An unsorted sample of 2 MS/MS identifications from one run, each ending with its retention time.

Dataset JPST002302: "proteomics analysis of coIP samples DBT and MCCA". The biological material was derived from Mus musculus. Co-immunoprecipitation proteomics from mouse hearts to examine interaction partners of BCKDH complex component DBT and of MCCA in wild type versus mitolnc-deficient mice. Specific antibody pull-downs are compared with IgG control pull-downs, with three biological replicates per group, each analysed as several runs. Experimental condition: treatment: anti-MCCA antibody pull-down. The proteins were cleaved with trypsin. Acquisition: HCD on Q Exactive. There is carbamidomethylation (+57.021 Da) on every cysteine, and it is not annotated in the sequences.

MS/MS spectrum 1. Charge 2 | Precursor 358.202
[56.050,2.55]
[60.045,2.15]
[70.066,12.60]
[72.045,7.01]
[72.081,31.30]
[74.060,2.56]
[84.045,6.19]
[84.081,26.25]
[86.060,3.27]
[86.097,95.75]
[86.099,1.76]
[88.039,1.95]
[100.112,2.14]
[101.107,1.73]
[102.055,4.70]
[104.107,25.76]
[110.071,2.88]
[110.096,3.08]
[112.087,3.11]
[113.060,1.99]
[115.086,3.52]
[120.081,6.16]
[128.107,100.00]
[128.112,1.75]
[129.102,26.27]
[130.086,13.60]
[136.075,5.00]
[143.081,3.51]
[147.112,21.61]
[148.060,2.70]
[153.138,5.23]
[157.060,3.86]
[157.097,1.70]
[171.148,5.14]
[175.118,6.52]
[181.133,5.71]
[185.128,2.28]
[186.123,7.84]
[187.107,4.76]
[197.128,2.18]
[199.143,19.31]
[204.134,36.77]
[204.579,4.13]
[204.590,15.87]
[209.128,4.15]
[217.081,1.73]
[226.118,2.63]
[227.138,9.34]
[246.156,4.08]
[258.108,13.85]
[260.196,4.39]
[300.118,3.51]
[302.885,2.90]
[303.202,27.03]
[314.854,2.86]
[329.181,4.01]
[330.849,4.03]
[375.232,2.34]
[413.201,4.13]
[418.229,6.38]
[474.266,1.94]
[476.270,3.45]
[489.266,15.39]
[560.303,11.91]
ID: (+42.01)-LAADVGK
Match confidence: 0.90
Ions assigned: y1 (147.112) | y2 (204.134) | y3 (303.202) | y4 (418.229) | y5 (489.266) | y6 (560.303) | b2 (227.138) | b4 (413.201) | y1-18 (129.102) | y1-17 (130.086) | y2-18 (186.123) | y2-17 (187.107) | b2-18 (209.128) | a1 (128.107) | a2 (199.143) | int. AA-28 (115.086) | int. AA (143.081) | int. VG (157.097) | int. AAD (258.108) | immonium V (72.081) | immonium K-17 (84.081) | immonium L/I (86.097) | immonium D (88.039) | immonium K (101.107)
RT: 11.1 min

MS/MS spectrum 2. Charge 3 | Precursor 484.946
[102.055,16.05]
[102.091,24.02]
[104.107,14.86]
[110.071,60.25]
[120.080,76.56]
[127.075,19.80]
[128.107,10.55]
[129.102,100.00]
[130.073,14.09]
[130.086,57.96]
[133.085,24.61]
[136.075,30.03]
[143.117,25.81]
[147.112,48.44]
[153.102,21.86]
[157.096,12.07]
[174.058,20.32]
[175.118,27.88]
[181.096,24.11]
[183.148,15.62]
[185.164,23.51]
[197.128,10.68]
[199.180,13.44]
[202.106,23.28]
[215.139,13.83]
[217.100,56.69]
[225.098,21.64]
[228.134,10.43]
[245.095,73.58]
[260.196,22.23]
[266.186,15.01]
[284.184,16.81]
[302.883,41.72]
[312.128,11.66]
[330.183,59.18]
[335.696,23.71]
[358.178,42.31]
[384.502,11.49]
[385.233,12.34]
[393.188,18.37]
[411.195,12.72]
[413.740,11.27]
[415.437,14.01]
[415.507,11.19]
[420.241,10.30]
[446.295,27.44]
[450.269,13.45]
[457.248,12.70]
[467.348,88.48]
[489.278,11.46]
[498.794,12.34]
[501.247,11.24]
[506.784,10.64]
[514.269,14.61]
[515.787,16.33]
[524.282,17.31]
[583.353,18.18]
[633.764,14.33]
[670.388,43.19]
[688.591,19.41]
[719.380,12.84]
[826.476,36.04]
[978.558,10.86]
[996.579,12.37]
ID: (+26.02)-M(+15.99)ALVGLGVSHSVLK
Match confidence: 0.90
Ions assigned: y1 (147.112) | y2 (260.196) | y4 (446.295) | y5 (583.353) | y6 (670.388) | y6(2+) (335.696) | y7(2+) (385.233) | y8 (826.476) | y8(2+) (413.740) | y10 (996.579) | y10(2+) (498.794) | b1 (174.058) | b2 (245.095) | b3 (358.178) | b4 (457.248) | b5 (514.269) | y1-18 (129.102) | y1-17 (130.086) | y4-17(2+) (215.139) | y10-18 (978.558) | b2-64 (181.096) | b5-64 (450.269) | a2 (217.100) | a3 (330.183) | int. VG (157.096) | int. SH (225.098) | int. GLG (228.134) | int. SHS (312.128) | int. VSHS (411.195) | immonium H (110.071)
RT: 25.1 min